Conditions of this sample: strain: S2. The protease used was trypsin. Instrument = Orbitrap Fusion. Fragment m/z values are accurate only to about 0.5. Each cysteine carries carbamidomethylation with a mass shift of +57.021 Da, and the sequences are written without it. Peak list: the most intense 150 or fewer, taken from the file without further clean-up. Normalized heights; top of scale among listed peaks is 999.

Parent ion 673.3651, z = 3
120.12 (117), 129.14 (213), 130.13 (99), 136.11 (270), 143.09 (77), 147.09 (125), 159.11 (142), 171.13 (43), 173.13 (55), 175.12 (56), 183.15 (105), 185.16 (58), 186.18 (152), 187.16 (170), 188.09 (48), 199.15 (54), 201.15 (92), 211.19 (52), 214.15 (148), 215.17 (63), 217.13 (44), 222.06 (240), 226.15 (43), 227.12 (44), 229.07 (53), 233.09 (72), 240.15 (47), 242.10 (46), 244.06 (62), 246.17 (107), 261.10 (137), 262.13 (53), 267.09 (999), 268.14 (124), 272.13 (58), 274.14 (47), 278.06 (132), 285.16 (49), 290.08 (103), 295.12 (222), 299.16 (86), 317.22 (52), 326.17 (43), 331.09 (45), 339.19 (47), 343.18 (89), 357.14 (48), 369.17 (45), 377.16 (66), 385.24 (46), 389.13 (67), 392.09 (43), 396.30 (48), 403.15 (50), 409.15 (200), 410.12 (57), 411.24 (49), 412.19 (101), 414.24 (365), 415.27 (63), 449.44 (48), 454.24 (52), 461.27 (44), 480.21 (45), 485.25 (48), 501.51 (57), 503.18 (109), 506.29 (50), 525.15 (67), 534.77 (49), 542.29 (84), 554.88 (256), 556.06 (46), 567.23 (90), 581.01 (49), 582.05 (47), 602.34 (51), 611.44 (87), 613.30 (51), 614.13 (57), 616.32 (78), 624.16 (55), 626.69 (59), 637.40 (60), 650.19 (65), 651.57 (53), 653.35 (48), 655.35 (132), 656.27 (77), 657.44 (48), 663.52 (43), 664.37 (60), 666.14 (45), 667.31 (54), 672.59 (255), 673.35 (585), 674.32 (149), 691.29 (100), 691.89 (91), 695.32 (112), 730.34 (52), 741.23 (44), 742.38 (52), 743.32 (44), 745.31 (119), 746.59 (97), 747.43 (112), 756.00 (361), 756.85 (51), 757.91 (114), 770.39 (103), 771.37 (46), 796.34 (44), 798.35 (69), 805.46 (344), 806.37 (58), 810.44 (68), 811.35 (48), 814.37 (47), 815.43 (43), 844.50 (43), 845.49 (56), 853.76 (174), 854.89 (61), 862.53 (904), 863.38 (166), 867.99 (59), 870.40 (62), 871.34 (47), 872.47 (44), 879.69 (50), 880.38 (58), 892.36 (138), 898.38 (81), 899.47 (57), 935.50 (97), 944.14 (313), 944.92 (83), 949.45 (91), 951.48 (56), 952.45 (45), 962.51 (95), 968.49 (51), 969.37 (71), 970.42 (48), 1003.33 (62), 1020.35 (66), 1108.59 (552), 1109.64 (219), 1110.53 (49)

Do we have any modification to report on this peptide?
No, there is none to report.

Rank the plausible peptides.
MYNVECIPIKDIKPGLK [98%]

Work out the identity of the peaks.
129.14 -> y1-H2O, 136.11 -> Y immonium, 147.09 -> y1, 159.11 -> y3++, 267.09 -> a2, 295.12 -> b2, 299.16 -> y3-H2O, 317.22 -> y3, 409.15 -> b3, 410.12 -> b3 isotope, 414.24 -> y4, 415.27 -> y4 isotope, 542.29 -> y5, 554.88 -> y10++, 611.44 -> y11++, 655.35 -> y6, 691.29 -> y12++, 756.00 -> y13++, 770.39 -> y7, 771.37 -> y7 isotope, 805.46 -> y14++, 862.53 -> y15++, 892.36 -> b7-H2O, 898.38 -> y8, 899.47 -> y8 isotope, 944.14 -> y16++, 1108.59 -> y10, 1109.64 -> y10 isotope

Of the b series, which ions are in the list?
b2 and b3.